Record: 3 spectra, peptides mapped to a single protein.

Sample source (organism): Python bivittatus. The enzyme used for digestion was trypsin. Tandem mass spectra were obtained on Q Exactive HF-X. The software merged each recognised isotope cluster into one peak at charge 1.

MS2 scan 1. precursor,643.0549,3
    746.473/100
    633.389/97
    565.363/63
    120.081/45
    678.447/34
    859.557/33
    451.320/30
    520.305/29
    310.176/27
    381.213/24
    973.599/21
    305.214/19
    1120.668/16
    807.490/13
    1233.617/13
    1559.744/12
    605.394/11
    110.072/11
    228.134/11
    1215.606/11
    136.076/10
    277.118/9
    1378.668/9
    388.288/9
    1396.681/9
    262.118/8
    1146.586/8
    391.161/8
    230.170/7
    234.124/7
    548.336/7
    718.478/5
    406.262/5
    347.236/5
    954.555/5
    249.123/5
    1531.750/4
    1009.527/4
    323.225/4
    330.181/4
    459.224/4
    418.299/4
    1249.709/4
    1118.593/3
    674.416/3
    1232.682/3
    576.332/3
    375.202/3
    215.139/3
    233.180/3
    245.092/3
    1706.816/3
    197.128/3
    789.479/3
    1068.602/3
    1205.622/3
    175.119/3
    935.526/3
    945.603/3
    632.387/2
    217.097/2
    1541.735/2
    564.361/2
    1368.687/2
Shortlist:
  [+304.2071]-TNLLLNFEINK[+304.2071] (confident)
Fragment annotation: 120.081 [imm F]; 228.134 [int NL]; 234.124 [int NF-CO]; 249.123 [int FE-CO]; 262.118 [int NF]; 277.118 [int FE]; 305.214 [tag ion]; 375.202 [int LNF]; 391.161 [int NFE]; 406.262 [b1]; 451.320 [y1]; 520.305 [b2]; 548.336 [y2-NH3]; 565.363 [y2]; 605.394 [a3]; 633.389 [b3]; 678.447 [y3]; 718.478 [a4]; 746.473 [b4]; 789.479 [y4-H2O]; 807.490 [y4]; 859.557 [b5]; 945.603 [a6]; 954.555 [y5]; 973.599 [b6]; 1068.602 [y6]; 1120.668 [b7]; 1232.682 [b8-NH3]; 1249.709 [b8]

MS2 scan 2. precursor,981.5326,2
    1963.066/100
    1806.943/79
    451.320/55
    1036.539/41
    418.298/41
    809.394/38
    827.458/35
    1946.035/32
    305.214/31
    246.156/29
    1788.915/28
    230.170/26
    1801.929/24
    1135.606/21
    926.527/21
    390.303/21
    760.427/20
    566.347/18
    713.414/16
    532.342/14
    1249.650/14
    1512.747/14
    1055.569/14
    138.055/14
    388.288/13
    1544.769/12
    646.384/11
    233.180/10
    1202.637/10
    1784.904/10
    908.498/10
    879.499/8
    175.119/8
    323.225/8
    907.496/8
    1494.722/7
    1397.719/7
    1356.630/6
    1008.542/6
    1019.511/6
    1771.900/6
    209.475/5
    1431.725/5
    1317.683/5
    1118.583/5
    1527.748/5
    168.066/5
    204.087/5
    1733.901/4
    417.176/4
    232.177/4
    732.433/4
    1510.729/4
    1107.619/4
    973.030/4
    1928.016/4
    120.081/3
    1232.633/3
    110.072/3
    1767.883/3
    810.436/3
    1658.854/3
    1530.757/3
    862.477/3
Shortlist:
  [+304.2071]-INNNFEVNFDK[+304.2071] (confident)
Fragment annotation: 120.081 [imm F]; 305.214 [tag ion]; 390.303 [a1]; 418.298 [b1]; 451.320 [y1]; 532.342 [b2]; 566.347 [y2]; 646.384 [b3]; 713.414 [y3]; 732.433 [a4]; 760.427 [b4]; 810.436 [y4-NH3]; 827.458 [y4]; 879.499 [a5]; 907.496 [b5]; 926.527 [y5]; 1008.542 [a6]; 1019.511 [b6-NH3]; 1036.539 [b6]; 1055.569 [y6]; 1107.619 [a7]; 1118.583 [b7-NH3]; 1135.606 [b7]; 1202.637 [y7]; 1232.633 [b8-NH3]; 1249.650 [b8]; 1494.722 [b10-NH3]; 1527.748 [y10-NH3]; 1544.769 [y10]

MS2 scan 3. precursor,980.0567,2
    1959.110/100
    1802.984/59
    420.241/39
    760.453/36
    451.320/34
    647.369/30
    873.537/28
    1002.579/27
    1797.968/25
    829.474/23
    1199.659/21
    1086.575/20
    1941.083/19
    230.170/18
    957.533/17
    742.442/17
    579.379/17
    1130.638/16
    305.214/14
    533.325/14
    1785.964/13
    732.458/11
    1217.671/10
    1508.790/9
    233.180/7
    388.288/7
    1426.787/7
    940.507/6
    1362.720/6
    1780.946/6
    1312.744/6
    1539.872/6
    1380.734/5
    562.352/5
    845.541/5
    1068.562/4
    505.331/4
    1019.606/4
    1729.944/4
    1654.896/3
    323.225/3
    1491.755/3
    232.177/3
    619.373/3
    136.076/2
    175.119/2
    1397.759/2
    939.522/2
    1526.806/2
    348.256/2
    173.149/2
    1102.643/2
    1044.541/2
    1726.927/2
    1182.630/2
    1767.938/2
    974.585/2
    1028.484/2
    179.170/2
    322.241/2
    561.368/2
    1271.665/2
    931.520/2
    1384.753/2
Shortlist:
  [+304.2071]-DINLLEQSYQK[+304.2071] (confident)
Fragment annotation: 136.076 [imm Y]; 305.214 [tag ion]; 420.241 [b1]; 451.320 [y1]; 505.331 [a2]; 533.325 [b2]; 561.368 [y2-H2O]; 562.352 [y2-NH3]; 579.379 [y2]; 619.373 [a3]; 647.369 [b3]; 732.458 [a4]; 742.442 [y3]; 760.453 [b4]; 829.474 [y4]; 845.541 [a5]; 873.537 [b5]; 939.522 [y5-H2O]; 940.507 [y5-NH3]; 957.533 [y5]; 974.585 [a6]; 1002.579 [b6]; 1068.562 [y6-H2O]; 1086.575 [y6]; 1102.643 [a7]; 1130.638 [b7]; 1182.630 [y7-NH3]; 1199.659 [y7]; 1217.671 [b8]; 1312.744 [y8]; 1362.720 [b9-H2O]; 1380.734 [b9]; 1426.787 [y9]; 1491.755 [b10-NH3]; 1508.790 [b10]; 1539.872 [y10]; 1959.110 [prec]

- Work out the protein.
  Vacuolar protein sorting-associated protein 13C (VPS13C, A0A9F5N3C1).